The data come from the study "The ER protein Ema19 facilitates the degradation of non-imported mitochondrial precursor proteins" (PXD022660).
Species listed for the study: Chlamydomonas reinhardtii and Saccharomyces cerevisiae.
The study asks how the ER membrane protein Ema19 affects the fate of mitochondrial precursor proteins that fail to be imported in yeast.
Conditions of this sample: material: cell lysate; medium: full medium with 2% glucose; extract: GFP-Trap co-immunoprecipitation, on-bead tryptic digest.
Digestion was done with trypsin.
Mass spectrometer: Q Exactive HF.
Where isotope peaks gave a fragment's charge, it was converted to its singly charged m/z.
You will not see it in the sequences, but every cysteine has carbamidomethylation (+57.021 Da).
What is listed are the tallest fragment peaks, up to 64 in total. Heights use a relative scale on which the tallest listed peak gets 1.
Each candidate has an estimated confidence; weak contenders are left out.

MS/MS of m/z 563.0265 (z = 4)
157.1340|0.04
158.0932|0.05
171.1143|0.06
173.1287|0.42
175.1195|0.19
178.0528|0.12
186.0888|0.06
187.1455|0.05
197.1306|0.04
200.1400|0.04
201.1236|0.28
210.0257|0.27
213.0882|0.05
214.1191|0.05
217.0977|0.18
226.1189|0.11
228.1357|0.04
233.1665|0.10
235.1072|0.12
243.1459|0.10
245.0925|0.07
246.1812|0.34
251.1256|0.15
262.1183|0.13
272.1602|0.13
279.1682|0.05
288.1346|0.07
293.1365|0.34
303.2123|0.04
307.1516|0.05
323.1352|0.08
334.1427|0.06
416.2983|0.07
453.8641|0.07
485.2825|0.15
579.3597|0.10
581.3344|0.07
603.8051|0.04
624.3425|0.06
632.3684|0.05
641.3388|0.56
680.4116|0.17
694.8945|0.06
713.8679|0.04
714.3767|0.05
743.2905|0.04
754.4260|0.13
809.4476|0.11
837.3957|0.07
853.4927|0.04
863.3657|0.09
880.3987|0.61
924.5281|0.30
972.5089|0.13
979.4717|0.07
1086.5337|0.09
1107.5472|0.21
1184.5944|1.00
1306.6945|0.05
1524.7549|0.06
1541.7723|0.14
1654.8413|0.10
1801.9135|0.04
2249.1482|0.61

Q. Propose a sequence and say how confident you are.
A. FNADFIDNKPDYETYIKR
Confidence in the match: almost certain, 99%

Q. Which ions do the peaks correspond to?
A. 158.0932 -> y1-NH3, 175.1195 -> y1, 200.1400 -> y3-NH3(2+), 245.0925 -> b2-NH3, 262.1183 -> b2, 303.2123 -> y2, 416.2983 -> y3, 579.3597 -> y4, 680.4116 -> y5, 713.8679 -> y11(2+), 809.4476 -> y6, 972.5089 -> y7, 1184.5944 -> y9, 1541.7723 -> y12, 1654.8413 -> y13, 1801.9135 -> y14